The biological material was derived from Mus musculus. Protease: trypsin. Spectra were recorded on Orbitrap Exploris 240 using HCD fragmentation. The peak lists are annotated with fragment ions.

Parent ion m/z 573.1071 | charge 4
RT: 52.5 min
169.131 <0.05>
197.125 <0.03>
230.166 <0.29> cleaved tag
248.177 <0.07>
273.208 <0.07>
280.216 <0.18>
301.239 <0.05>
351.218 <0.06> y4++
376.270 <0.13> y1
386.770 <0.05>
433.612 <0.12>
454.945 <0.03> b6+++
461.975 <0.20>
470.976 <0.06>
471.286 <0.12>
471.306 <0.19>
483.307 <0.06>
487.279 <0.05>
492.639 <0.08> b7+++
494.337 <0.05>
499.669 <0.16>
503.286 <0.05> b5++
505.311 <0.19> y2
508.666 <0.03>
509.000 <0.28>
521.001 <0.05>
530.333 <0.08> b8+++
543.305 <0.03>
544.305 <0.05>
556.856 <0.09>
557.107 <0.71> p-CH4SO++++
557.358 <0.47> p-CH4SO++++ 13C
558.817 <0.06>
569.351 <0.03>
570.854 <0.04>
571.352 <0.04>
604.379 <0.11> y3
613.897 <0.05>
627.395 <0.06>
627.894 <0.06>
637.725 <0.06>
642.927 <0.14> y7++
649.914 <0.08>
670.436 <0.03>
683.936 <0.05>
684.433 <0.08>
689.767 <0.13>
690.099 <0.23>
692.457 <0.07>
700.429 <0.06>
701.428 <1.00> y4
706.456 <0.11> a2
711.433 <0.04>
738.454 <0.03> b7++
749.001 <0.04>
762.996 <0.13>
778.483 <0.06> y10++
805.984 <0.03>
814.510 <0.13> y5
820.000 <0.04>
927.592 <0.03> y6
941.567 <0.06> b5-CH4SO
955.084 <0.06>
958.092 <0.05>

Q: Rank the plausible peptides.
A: [TMT6plex]-K[TMT6plex]M[Oxidation]GVDK[TMT6plex]IIPVEK[TMT6plex]
Reliability: firm, 99%

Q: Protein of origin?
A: Microtubule-associated protein RP/EB family member 3 (Mapre3, Q6PER3), residues 84 to 95.

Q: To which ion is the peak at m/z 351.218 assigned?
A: The ion y4++ accounts for m/z 351.218: the last 4 residues (PVEK), charge 2+.

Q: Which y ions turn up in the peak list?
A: y1, y2, y3, y4, y5, y6, y7 and y10.